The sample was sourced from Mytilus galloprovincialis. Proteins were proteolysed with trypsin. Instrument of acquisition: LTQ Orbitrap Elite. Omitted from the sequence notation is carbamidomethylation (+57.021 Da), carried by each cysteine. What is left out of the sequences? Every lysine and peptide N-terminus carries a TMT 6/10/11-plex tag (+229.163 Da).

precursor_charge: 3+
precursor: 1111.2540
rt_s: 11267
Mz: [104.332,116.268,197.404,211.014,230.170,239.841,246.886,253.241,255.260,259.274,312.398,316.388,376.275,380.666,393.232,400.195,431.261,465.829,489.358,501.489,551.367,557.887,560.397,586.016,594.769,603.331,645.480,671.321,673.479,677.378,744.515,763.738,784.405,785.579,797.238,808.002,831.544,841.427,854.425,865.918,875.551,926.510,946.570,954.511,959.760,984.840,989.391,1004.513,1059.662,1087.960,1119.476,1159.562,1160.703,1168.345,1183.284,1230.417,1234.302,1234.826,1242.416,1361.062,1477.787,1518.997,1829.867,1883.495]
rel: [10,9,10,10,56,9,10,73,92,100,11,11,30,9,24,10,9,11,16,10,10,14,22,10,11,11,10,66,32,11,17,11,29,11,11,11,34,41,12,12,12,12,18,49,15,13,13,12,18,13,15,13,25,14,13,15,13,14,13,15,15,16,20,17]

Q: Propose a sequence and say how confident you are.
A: YYDLGLPYRDQTDDQVTIDSALAIK [99%]

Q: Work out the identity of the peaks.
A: 230.170 (intact tag), 376.275 (y1), 393.232 (b1), 400.195 (int(RDQ)), 489.358 (y2), 560.397 (y3), 671.321 (b3), 673.479 (y4), 744.515 (y5), 784.405 (b4), 831.544 (y6), 841.427 (b5), 926.510 (a6), 946.570 (y7), 954.511 (b6), 1059.662 (y8), 1160.703 (y9)

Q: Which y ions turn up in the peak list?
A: y1, y2, y3, y4, y5, y6, y7, y8 and y9.

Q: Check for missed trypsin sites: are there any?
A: The number of missed sites is 1: after R9.

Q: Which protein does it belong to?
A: Isocitrate dehydrogenase [NADP] (I1VYX6), residues 79 to 103; the same sequence is also encoded elsewhere (other genes: 3).